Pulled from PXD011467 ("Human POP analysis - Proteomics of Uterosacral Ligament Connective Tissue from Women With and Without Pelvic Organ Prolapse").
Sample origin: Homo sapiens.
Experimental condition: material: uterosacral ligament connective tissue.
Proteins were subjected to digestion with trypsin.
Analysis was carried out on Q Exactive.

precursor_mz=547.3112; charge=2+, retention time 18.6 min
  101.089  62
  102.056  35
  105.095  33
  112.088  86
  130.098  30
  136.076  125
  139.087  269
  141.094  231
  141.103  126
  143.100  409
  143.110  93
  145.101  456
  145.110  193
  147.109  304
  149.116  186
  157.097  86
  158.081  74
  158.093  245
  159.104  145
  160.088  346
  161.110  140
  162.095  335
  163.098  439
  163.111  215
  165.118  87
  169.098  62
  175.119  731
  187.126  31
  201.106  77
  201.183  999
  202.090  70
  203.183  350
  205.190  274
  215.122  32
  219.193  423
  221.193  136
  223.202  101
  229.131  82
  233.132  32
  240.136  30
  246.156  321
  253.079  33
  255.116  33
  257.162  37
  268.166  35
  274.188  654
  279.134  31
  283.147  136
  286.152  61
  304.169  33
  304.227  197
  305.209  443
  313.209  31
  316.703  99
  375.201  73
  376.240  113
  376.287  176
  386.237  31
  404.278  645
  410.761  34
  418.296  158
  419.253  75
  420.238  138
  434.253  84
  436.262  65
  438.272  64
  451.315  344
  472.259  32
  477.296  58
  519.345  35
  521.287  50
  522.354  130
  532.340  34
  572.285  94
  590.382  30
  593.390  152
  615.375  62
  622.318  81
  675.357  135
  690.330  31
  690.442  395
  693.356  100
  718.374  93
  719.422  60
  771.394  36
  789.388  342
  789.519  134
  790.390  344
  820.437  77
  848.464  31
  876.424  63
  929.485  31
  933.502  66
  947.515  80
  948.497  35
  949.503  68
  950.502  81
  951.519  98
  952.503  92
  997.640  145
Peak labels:
175.12: y1 +R
246.16: y2 +A
375.20: y3 +E
718.37: y6 +TLE
477.30: b2 +[+304.2054]-AT
590.38: b3 +L
719.42: b4 +E
848.46: b5 +E
158.09: y1-NH3
229.13: y2-NH3
102.06: imm E
112.09: imm R-NH3
Ranked matches:
* [+304.2054]-ATLEEAR [90%]
Elemental formula: C39[13C]7H80N13[15N]O16 | Calculated mass: 1092.6082 Da | Error: -0.3 ppm | Explained intensity: 12% | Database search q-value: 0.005 | Protein: Puromycin-sensitive aminopeptidase (NPEPPS, P55786) | Protein positions: 720-726 | Precursor neutral mass: 1092.608 Da | Order not fixed by the main ion series: none